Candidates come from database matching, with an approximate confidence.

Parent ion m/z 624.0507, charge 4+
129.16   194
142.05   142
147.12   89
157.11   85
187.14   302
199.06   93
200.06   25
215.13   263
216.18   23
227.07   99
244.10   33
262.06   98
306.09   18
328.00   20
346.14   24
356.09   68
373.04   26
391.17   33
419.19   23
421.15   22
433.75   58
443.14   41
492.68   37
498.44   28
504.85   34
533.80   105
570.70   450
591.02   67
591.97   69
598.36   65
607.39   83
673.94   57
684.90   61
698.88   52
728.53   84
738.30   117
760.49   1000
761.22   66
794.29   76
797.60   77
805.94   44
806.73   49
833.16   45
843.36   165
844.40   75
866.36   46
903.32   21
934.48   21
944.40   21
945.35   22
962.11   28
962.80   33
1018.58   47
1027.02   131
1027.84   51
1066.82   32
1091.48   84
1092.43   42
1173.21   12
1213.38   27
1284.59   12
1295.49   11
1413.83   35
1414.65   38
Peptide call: LTPEEIERMVNDAEKFAEEDK - 0.99
PTMs: none
Elemental formula: C106H169N27O40S
Theoretical neutral mass: 2492.1741 Da
Precursor error: -0.2 ppm
Backbone bonds with an ion: 10 of 20
Order not shown by the fragments: L1-T2, E5-V10, N11-D12, A13-E14, F16-E18
Peak assignments:
760.49 y19+++
187.14 a2
215.13 b2
129.16 y1-H2O
1027.02 y17++
738.30 y6
533.80 y9++
262.06 y2
147.12 y1
1091.48 y18++
433.75 y7++
866.36 y7
244.10 y2-H2O
391.17 y3
1295.49 y11

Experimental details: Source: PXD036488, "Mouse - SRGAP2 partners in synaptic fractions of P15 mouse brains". Species: Mus musculus. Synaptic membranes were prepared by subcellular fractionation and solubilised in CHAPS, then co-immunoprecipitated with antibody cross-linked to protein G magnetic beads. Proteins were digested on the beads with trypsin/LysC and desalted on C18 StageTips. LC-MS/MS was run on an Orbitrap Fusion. Sample details: strain: Swiss; material: brain synaptic membrane fraction; time: postnatal day 15; extract: co-immunoprecipitation, on-bead tryptic digest. Proteins were proteolysed with trypsin. Fragmentation was carried out by HCD, with Orbitrap Fusion as the instrument. Expect fragment mass errors of up to 0.5 m/z.